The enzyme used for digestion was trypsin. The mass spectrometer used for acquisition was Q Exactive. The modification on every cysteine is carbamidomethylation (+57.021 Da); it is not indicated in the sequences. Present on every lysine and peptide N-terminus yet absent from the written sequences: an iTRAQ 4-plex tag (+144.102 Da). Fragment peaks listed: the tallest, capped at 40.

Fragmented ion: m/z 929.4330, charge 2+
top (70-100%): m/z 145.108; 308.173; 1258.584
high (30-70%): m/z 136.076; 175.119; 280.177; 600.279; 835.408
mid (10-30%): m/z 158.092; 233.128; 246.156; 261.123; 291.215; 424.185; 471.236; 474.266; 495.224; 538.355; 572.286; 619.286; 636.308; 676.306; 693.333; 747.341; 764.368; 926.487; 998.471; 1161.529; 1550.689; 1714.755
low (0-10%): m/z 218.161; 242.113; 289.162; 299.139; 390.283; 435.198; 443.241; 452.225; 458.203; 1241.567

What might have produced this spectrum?
YYEPYYAAGPSYGGR - secure, 99%

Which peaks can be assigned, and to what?
immonium Y 136.076, intact tag 145.108, y1-NH3+ 158.092, y1+ 175.119, PY-CO internal 233.128, GPS internal 242.113, PY internal 261.123, a1+ 280.177, y3+ 289.162, b1+ 308.173, PYY internal 424.185, y4-NH3+ 435.198, a2+ 443.241, y4+ 452.225, b2+ 471.236, PYYA internal 495.224, a3+ 572.286, b3+ 600.279, y6-NH3+ 619.286, y6+ 636.308, y7-NH3+ 676.306, y7+ 693.333, y8-NH3+ 747.341, y8+ 764.368, y9+ 835.408, y10+ 998.471, y11+ 1161.529, y12-NH3+ 1241.567, y12+ 1258.584, y14+ 1550.689